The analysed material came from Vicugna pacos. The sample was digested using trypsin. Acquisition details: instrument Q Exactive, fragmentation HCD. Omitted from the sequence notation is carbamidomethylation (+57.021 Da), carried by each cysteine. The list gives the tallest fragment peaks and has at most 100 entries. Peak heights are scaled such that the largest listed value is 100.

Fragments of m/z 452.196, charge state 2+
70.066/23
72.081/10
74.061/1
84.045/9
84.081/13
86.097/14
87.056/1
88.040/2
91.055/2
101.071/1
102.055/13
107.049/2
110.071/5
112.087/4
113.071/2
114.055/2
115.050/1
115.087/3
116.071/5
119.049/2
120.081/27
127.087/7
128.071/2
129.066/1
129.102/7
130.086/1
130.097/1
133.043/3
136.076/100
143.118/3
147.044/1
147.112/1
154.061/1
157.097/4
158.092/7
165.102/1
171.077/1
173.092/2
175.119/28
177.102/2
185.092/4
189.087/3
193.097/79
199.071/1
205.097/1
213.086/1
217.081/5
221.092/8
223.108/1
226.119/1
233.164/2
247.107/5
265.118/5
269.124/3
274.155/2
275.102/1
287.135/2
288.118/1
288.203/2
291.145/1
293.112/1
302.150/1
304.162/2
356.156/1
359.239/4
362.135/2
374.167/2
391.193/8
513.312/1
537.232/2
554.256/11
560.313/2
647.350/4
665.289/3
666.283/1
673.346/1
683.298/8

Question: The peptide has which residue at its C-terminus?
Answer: Arginine, i.e. R.

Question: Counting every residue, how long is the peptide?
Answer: It has 7 residues.

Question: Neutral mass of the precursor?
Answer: First m/z − 1.00728, then × 2: 902.377 Da.

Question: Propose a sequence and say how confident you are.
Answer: GYEYSER, probability 0.95

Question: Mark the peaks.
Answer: 175.12: y1, 304.16: y2, 391.19: y3, 554.26: y4, 683.30: y5, 221.09: b2, 158.09: y1-NH3, 287.14: y2-NH3, 374.17: y3-NH3, 537.23: y4-NH3, 665.29: y5-H2O, 193.10: a2, 189.09: int(SE-CO), 199.07: int(SE-H2O), 217.08: int(SE), 265.12: int(YE-CO), 275.10: int(YE-H2O), 293.11: int(YE), 84.05: E-H2O immonium, 102.06: E immonium, 112.09: R-NH3 immonium, 136.08: Y immonium

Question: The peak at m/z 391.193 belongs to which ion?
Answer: The ion y3 gives the peak at m/z 391.193; it corresponds to the last 3 residues (SER), charge 1+.